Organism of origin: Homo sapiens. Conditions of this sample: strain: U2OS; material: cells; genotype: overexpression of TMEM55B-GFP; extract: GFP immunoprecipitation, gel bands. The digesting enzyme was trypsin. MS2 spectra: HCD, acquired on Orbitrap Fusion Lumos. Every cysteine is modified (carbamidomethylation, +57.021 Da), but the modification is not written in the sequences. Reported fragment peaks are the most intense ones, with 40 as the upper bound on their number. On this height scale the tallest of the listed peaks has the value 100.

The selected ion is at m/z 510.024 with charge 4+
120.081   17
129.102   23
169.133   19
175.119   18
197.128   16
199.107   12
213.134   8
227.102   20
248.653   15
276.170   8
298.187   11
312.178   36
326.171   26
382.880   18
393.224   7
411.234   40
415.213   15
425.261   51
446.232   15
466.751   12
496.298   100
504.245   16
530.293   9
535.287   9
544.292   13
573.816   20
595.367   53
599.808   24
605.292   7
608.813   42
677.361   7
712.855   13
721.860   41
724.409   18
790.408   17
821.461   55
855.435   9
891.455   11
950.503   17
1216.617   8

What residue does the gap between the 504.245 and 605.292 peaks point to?
The two peaks differ by 101.047; this matches threonine (T), residue mass 101.048.

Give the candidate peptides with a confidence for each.
(+42.01)-AFKDTGKTPVEPEVAIHR (confidence 99%)

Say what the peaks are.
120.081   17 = Imm-F
129.102   23 = ?
169.133   19 = internal PV-CO
175.119   18 = y1
197.128   16 = internal PV
199.107   12 = internal TP
213.134   8 = y3++
227.102   20 = internal EP
248.653   15 = y4++
276.170   8 = internal FK
298.187   11 = y5++
312.178   36 = y2
326.171   26 = internal PVE
382.880   18 = y10+++
393.224   7 = ?
411.234   40 = y7++
415.213   15 = ?
425.261   51 = y3
446.232   15 = b8++
466.751   12 = y8-H2O++
496.298   100 = y4
504.245   16 = b4
530.293   9 = ?
535.287   9 = b10-H2O++
544.292   13 = b10++
573.816   20 = y10++
595.367   53 = y5
599.808   24 = b11-H2O++
605.292   7 = b5
608.813   42 = b11++
677.361   7 = ?
712.855   13 = b13-H2O++
721.860   41 = b13++
724.409   18 = y6
790.408   17 = b7
821.461   55 = y7
855.435   9 = ?
891.455   11 = b8
950.503   17 = y8
1216.617   8 = b11

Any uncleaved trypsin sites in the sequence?
2 missed, following K3 and K7.

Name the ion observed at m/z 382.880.
The peak at m/z 382.880 is assigned to y10+++, which represents the last 10 residues (PVEPEVAIHR), charge 3+.